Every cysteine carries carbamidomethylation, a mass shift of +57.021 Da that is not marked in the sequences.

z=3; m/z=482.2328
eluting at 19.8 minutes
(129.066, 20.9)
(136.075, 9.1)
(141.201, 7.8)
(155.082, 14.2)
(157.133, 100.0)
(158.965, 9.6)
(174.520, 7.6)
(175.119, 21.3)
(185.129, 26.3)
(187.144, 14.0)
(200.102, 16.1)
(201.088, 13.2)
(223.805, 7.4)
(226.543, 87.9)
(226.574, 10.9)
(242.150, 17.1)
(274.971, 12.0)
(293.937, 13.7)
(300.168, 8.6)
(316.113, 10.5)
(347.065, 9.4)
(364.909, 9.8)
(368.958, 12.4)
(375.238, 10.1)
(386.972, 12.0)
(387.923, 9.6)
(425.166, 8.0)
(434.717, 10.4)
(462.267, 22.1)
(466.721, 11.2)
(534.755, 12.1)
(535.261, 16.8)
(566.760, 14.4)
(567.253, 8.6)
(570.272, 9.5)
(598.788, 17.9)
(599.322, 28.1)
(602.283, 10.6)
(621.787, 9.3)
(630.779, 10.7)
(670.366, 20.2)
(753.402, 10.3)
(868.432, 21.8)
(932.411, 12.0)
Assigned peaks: [(175.119, "y1"), (375.238, "y3"), (462.267, "y4"), (599.322, "y5"), (300.168, "y5^2"), (670.366, "y6"), (932.411, "y8"), (466.721, "y8^2"), (566.760, "y10^2"), (602.283, "y11^2"), (630.779, "y12^2"), (185.129, "b2"), (242.150, "b3"), (753.402, "y7-64"), (868.432, "y8-64"), (434.717, "y8-64^2"), (534.755, "y10-64^2"), (598.788, "y12-64^2"), (621.787, "y12-18^2"), (157.133, "a2"), (129.066, "int GA"), (200.102, "int GAA"), (201.088, "int AE"), (316.113, "int AED")]
Best hit: ALGAAEDM[+15.9949]AHSSLR
Match probability: 0.99
Formula: C58H97N19O22S
Error: -0.7 ppm
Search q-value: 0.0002

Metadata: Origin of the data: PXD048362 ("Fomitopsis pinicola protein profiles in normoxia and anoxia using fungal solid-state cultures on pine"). Source species: Fomitopsis pinicola. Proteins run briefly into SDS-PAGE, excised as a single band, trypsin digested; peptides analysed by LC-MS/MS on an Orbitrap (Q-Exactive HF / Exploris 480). Digested with trypsin. The mass spectrometer was Orbitrap Exploris 480.